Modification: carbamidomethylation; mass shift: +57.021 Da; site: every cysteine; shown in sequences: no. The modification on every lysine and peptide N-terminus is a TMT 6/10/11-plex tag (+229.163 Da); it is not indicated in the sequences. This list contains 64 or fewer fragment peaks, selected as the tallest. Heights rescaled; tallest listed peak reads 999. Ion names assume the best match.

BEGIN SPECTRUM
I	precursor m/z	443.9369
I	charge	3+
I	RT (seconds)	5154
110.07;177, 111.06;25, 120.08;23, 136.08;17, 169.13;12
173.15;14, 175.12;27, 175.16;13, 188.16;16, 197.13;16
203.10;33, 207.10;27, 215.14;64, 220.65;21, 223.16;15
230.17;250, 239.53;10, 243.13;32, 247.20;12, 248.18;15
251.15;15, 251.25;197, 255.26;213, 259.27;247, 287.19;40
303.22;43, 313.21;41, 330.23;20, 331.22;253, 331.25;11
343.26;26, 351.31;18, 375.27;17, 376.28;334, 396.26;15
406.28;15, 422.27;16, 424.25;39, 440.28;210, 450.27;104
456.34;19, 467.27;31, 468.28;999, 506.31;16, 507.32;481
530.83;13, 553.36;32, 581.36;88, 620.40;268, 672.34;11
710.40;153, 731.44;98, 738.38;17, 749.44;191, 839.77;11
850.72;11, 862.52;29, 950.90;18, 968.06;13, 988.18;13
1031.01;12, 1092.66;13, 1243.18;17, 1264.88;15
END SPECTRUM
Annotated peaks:
y1	376.28
y2	507.32
y3	620.40
y4	749.44
y5	862.52
b1	331.22
b2	468.28
b3	581.36
b4	710.40
y4-18	731.44
b2-18	450.27
a1	303.22
a2	440.28
a3	553.36
internal LE-28	215.14
internal HL-28	223.16
internal LE	243.13
internal HL	251.15
imm. H	110.07
whole tag	230.17
Candidates:
#1 THLELMK (99%)
Intensity explained: 73%; Cleavages seen: 6 of 6; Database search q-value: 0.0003; Precursor neutral mass: 1328.789 Da; Residues whose order the peaks leave open: none

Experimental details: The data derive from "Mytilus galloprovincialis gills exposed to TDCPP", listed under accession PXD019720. Origin (species): Mytilus galloprovincialis. Sample conditions: run type: fraction series; material: gills; mixed conditions: control, solvent control (acetone) and TDCPP 10 µg/L at 7 and 28 days; extract: high pH reversed-phase peptide fraction; fraction: fraction 5. Proteins were cut into peptides with trypsin. Instrument of acquisition: LTQ Orbitrap Elite.